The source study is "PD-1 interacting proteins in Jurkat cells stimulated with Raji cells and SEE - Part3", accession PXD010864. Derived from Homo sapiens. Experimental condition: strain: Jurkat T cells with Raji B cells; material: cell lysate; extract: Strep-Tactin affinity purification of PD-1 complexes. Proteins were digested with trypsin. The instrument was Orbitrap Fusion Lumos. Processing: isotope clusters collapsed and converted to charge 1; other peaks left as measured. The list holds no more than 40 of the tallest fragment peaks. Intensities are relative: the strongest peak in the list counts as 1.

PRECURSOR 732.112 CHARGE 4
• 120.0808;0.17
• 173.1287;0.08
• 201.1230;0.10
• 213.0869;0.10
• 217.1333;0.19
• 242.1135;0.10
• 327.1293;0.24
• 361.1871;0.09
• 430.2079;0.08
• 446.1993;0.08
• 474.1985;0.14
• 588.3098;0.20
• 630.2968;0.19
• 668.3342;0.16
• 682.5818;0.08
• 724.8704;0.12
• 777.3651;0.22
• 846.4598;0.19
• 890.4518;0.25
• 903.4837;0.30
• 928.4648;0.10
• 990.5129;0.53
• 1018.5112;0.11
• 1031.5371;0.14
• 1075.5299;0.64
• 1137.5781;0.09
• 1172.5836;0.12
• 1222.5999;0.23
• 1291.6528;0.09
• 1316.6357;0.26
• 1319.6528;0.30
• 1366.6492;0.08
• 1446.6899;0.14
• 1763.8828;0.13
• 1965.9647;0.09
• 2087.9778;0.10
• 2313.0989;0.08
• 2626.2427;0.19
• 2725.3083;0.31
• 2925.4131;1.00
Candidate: SLVQANPEVAMDSIIHMTQHISPTQR with a sodium ion in place of a proton (+21.982 Da) (unlocalised) (40%) or anything else (60%)
Neutral mass: 2924.419 Da
Fragment ions: {"588.31": "y5", "668.33": "y11²⁺", "724.87": "y12²⁺ +I", "1763.88": "y15 +DSI", "1965.96": "y17 +AM", "2313.10": "y20 +PE[Cation:Na]V", "2626.24": "y23 +QAN", "2725.31": "y24 +V", "201.12": "b2 +SL", "2087.98": "b19", "173.13": "a2", "2925.41": "precursor"}